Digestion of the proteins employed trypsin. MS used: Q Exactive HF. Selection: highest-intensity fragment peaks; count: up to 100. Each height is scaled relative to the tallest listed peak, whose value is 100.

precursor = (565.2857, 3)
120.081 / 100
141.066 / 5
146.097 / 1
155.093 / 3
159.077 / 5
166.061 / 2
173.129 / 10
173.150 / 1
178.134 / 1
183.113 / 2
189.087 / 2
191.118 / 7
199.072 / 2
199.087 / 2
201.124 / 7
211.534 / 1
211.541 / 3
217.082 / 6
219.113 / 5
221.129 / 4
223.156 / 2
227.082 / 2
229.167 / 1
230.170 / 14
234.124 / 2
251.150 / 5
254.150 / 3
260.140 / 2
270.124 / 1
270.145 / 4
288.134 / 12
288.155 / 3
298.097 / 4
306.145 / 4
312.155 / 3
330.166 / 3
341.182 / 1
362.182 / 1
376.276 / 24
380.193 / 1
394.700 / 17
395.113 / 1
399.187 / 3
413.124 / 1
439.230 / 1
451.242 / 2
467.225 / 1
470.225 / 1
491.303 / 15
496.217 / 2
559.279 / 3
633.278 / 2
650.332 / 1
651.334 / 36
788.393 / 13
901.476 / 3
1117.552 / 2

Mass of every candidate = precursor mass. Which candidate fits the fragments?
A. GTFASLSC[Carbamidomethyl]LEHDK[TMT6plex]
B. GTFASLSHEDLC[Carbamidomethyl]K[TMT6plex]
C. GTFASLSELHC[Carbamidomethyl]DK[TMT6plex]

Answer: C

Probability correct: 0.99
Fragment matches:
120.081 imm(F)
651.334 y_3
376.276 y_1
394.700 y_4 2+
491.303 y_2
230.170 whole tag
788.393 y_4
288.134 b_3-H2O
173.129 int(SL-CO)
191.118 int(FA-CO)
201.124 int(SL)
217.082 int(SE)
159.077 b_2
251.150 int(LH)
141.066 b_2-H2O
219.113 int(FA)
298.097 int(HC[Carbamidomethyl])
270.145 int(SLS-H2O)
306.145 b_3
901.476 y_5
559.279 y_7 2+
312.155 int(LSE-H2O)
288.155 int(SLS)
330.166 int(LSE)
183.113 int(SL-H2O)
199.072 int(SE-H2O)
189.087 int(SE-CO)
223.156 int(LH-CO)
451.242 y_5 2+
1117.552 y_7
380.193 int(ELH)
413.124 int(HC[Carbamidomethyl]D)
650.332 y_9-H2O 2+
467.225 int(SELH)
362.182 int(ELH-H2O)